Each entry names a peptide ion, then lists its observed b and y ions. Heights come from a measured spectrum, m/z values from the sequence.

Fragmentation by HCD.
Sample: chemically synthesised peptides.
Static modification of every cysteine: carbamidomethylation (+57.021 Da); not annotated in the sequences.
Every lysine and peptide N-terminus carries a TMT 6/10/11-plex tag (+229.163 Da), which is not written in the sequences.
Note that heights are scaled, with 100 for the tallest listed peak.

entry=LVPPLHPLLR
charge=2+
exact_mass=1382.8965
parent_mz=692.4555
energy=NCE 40
Ion m/z;rel_int;ion
175.12;20;y1
288.20;2;y2
318.20;2;y5++
343.25;100;b1
423.27;3;y7++
442.32;54;b2
443.79;7;b6++
471.80;7;y8++
492.32;2;b7++
498.34;16;y4
539.38;2;b3
548.86;2;b8++
635.40;5;y5
748.48;2;y6
749.51;9;b5
845.54;7;y7
886.57;2;b6
942.59;42;y8
1041.66;9;y9
//

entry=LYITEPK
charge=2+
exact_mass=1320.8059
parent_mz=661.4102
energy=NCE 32
Ion m/z;rel_int;ion
343.25;74;b1
376.28;6;y1
473.33;100;y2
506.32;48;b2
602.37;20;y3
619.40;27;b3
703.42;28;y4
720.45;12;b4
816.50;15;y5
849.49;23;b5
979.57;18;y6
//

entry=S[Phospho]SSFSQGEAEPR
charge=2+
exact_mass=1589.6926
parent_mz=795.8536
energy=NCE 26
Ion m/z;rel_int;ion
175.12;8;y1
272.17;100;y2
397.17;16;b1
401.21;3;y3
472.25;16;y4
484.20;2;b2
571.23;2;b3
601.29;1;y5
658.32;6;y6
718.30;3;b4
873.41;4;y8
933.39;2;b6
990.41;1;b7
1020.47;4;y9
1107.51;2;y10
1119.46;3;b8
1190.49;1;b9
1194.54;7;y11
1319.54;12;b10
//

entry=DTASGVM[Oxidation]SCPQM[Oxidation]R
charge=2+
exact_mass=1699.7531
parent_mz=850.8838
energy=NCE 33
Ion m/z;rel_int;ion
175.12;34;y1
345.20;100;b1
446.24;33;b2
517.28;51;b3
547.27;17;y4
604.31;37;b4
661.34;21;b5
707.30;17;y5
760.40;69;b6
794.33;14;y6
907.44;16;b7
994.47;7;b8
1097.45;8;y9
1154.50;39;b9
1356.57;15;y12
1379.61;8;b11
//

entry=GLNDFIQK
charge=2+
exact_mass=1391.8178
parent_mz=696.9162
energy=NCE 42
Ion m/z;rel_int;ion
287.19;36;b1
376.28;36;y1
400.28;15;b2
504.33;37;y2
514.32;16;b3
617.42;15;y3
629.35;100;b4
764.49;23;y4
776.41;35;b5
879.51;5;y5
889.50;15;b6
993.56;5;y6
1017.56;9;b7
//

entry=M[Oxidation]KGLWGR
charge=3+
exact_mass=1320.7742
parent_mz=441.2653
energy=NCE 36
Ion m/z;rel_int;ion
175.12;100;y1
232.14;12;y2
367.74;3;b2++
396.25;12;b3++
418.22;18;y3
452.79;18;b4++
473.30;98;y6++
531.30;8;y4
545.83;5;b5++
574.34;8;b6++
588.33;37;y5
791.48;6;b3
//

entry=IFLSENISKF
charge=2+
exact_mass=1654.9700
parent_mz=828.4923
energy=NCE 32
Ion m/z;rel_int;ion
343.25;78;b1
490.32;61;b2
523.34;20;y2
603.41;52;b3
610.38;50;y3
657.37;2;y9++
690.44;23;b4
723.46;17;y4
745.95;70;b9++
819.48;83;b5
837.50;40;y5
933.52;39;b6
966.55;23;y6
1046.61;32;b7
1053.58;76;y7
1133.64;14;b8
1166.66;49;y8
1313.73;100;y9
//

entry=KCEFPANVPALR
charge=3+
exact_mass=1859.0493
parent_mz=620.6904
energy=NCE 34
Ion m/z;rel_int;ion
175.12;46;y1
228.65;2;y4++
288.20;4;y2
294.22;10;b1++
359.24;1;y3
374.23;5;b2++
419.25;9;y8++
438.75;96;b3++
456.29;35;y4
512.29;69;b4++
555.36;8;y5
560.81;8;b5++
587.43;3;b1
596.33;32;b6++
653.35;100;b7++
669.40;18;y6
702.89;57;b8++
740.44;15;y7
751.42;3;b9++
786.93;13;b10++
837.49;69;y8
843.48;11;b11++
876.50;7;b3
984.56;15;y9
1023.57;7;b4
1113.61;4;y10
1273.64;5;y11
1305.70;2;b7
//